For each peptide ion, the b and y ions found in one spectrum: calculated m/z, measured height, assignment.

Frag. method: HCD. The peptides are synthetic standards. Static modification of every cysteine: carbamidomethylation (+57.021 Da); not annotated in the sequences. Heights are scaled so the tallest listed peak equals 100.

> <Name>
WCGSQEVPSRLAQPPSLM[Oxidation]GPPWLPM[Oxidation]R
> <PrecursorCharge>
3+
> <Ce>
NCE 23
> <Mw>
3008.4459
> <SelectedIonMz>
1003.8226
1510.75  11 <y13>
1499.71  36 <b13>
1413.70  6 <y12>
1332.18  20 <y24^2>
1296.13  6 <b23^2>
1260.15  5 <y22^2>
1196.12  4 <y21^2>
1131.60  6 <y20^2>
1116.53  3 <y9>
1082.06  44 <y19^2>
1049.50  4 <b19^2>
969.50  7 <y8>
947.47  5 <b17^2>
912.48  6 <y7>
847.34  12 <b7>
819.91  5 <y14^2>
815.42  3 <y6>
798.88  9 <b14^2>
755.88  100 <y13^2>
750.36  26 <b13^2>
619.23  4 <b5>
532.29  3 <y4>
456.74  5 <y7^2>
419.21  14 <y3>
347.12  12 <b2>
175.12  4 <y1>
//

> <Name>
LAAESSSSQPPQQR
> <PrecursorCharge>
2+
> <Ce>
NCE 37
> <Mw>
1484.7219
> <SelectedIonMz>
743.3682
1372.65  1 <y13>
1301.61  6 <y12>
1230.57  7 <y11>
1101.53  23 <y10>
1014.50  16 <y9>
927.46  15 <y8>
861.39  1 <b9>
840.43  14 <y7>
753.40  7 <y6>
733.34  1 <b8>
646.30  1 <b7>
625.34  100 <y5>
559.27  1 <b6>
528.29  12 <y4>
472.24  1 <b5>
431.24  2 <y3>
385.21  3 <b4>
303.18  4 <y2>
256.17  12 <b3>
185.13  26 <b2>
175.12  6 <y1>
//

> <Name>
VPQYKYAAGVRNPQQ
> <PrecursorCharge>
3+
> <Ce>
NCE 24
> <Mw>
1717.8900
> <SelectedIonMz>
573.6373
1103.56  1 <y10>
1077.57  1 <b10>
978.50  2 <b9>
940.50  2 <y9>
921.48  2 <b8>
869.46  6 <y8>
850.45  4 <b7>
810.42  29 <y14^2>
798.42  15 <y7>
786.92  100 <b14^2>
779.41  3 <b6>
761.89  25 <y13^2>
741.40  4 <y6>
722.89  4 <b13^2>
697.86  9 <y12^2>
674.36  26 <b12^2>
642.33  14 <y5>
617.34  9 <b11^2>
616.35  5 <b5>
616.33  5 <y11^2>
552.28  1 <y10^2>
539.29  7 <b10^2>
489.76  6 <b9^2>
486.23  4 <y4>
470.75  1 <y9^2>
461.25  12 <b8^2>
435.23  4 <y8^2>
425.73  7 <b7^2>
399.71  5 <y7^2>
390.21  2 <b6^2>
372.19  14 <y3>
371.20  1 <y6^2>
325.19  4 <b3>
275.14  3 <y2>
197.13  15 <b2>
147.08  83 <y1>
//

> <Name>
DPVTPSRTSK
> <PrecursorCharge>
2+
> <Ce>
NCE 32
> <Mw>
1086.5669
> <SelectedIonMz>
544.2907
941.47  8 <b9>
875.49  19 <y8>
776.43  79 <y7>
675.38  100 <y6>
486.78  41 <y9^2>
413.20  19 <b4>
388.72  13 <y7^2>
338.19  6 <y6^2>
312.16  27 <b3>
213.09  28 <b2>
147.11  52 <y1>
//